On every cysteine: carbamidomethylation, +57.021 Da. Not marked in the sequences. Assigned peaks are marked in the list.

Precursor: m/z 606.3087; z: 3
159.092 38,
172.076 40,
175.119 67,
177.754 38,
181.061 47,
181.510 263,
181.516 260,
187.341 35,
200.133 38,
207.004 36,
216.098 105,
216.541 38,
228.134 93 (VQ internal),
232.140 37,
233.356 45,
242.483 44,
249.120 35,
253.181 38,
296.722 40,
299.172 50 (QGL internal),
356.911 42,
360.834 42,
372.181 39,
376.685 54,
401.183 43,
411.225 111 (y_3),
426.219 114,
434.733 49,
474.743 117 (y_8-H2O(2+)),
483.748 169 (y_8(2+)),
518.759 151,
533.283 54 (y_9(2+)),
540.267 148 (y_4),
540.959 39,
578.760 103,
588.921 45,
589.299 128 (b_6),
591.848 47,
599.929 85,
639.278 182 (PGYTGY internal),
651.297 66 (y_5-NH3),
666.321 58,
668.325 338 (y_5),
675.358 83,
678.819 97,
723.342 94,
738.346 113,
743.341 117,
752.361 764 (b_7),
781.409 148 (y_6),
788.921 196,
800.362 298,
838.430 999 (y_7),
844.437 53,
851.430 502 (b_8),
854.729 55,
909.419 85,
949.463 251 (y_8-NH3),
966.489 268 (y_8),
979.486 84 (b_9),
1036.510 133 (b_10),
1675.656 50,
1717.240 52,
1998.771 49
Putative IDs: {"IPGYTGYVQGLQETYK": "98%"}
Calculated mass: 1815.9043 Da
Matched intensity: 57%
From protein: EF-hand domain-containing protein (CHLRE_10g466650v5, A8I1S7)
Neutral mass: 1815.904 Da
Residues the ladder does not order: I1-G6, T14-K16

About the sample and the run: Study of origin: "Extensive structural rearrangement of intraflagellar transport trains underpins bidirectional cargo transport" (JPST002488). The specimen is from Chlamydomonas reinhardtii. Experimental condition: strain: CC-4422 (dhc1b-3, mt+); genotype: dhc1b-3 temperature-sensitive dynein-2 heavy chain mutant; material: cilia; treatment: 34 °C for 10 hours, in situ DSSO cross-linking; medium: Tris-acetate-phosphate (TAP); extract: DSSO cross-linked peptides, size exclusion chromatography fraction; fraction: SEC B12. The digestion used trypsin. Instrument: Orbitrap Eclipse.